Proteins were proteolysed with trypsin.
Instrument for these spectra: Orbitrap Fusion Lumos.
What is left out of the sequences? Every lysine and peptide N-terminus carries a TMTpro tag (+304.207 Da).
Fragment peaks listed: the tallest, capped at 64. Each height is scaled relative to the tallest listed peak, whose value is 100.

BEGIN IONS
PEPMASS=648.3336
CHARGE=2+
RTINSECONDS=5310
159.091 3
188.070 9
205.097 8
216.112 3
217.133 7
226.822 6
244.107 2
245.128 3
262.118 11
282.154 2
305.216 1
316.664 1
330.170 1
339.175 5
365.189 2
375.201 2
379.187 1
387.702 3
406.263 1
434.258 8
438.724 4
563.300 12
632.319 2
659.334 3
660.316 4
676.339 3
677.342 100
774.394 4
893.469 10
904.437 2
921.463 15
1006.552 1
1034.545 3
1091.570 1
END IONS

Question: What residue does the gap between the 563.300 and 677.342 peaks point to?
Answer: For a gap of 114.042, the match is asparagine (N), with residue mass 114.043.

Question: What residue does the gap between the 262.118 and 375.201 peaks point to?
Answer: The peaks are 113.083 apart, matching leucine or isoleucine (L/I) with residue mass 113.084.

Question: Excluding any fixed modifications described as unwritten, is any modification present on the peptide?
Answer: No, there is none to report.

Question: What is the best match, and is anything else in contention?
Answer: EENPFLGW
Conf.: 99%
Other possibilities: nothing close

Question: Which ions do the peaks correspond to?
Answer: Imm-W (159.09); y1 (205.10); internal PF-CO (217.13); y2-H2O (244.11); internal PF (245.13); y2 (262.12); intact tag (305.22); y3 (375.20); a1 (406.26); b1 (434.26); b2 (563.30); b3-H2O (659.33); b3-NH3 (660.32); b3 (677.34); b4 (774.39); a5 (893.47); b5-NH3 (904.44); b5 (921.46); a6 (1006.55); b6 (1034.55); b7 (1091.57)

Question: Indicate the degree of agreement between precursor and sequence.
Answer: Compared with the calculated m/z (648.3332), the error amounts to +0.6 ppm.

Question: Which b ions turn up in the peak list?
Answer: b1, b2, b3, b4, b5, b6 and b7.

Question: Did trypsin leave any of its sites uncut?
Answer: Count: 0.

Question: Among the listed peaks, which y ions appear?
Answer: y1, y2 and y3.